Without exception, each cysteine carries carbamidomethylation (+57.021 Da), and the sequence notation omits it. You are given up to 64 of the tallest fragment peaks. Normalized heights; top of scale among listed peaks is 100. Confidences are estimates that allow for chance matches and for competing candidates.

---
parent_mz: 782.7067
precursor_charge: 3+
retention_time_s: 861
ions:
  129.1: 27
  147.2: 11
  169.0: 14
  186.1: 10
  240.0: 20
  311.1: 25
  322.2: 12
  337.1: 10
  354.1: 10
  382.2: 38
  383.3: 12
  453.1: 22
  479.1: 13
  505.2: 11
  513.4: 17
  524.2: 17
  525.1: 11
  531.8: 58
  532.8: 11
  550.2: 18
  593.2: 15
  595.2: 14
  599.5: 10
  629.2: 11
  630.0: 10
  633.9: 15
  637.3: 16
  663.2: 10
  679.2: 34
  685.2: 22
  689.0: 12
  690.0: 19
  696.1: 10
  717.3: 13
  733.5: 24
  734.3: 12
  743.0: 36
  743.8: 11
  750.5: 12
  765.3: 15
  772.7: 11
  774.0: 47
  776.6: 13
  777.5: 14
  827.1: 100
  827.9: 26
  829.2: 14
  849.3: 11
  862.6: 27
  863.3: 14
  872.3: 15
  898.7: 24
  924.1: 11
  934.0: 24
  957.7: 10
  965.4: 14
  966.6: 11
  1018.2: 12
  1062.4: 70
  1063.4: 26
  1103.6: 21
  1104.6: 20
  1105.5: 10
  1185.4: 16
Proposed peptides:
#1 ANKPESNESLDVPSTSNAAEASK [90%]
Chemical formula: C95H156N28O41
Monoisotopic mass: 2345.0983 Da
Precursor error: -0.0 ppm
Cleavages seen: 9 of 22
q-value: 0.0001
Identified fragments: 129.1 = y1-H2O; 147.2 = y1; 169.0 = b2-NH3; 186.1 = b2; 479.1 = b9²⁺; 505.2 = y5; 531.8 = y11²⁺; 593.2 = b11²⁺; 633.9 = b12-H2O²⁺; 777.5 = y8; 829.2 = b16²⁺; 965.4 = y10; 1062.4 = y11; 1063.4 = y11 13C; 1185.4 = b11

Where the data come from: The study covers Drosophila melanogaster and Homo sapiens. Sample conditions: strain: S2. Protein digestion was performed with trypsin. The instrument used was Orbitrap Fusion. Low-resolution MS/MS; allow 0.5 m/z on fragment masses.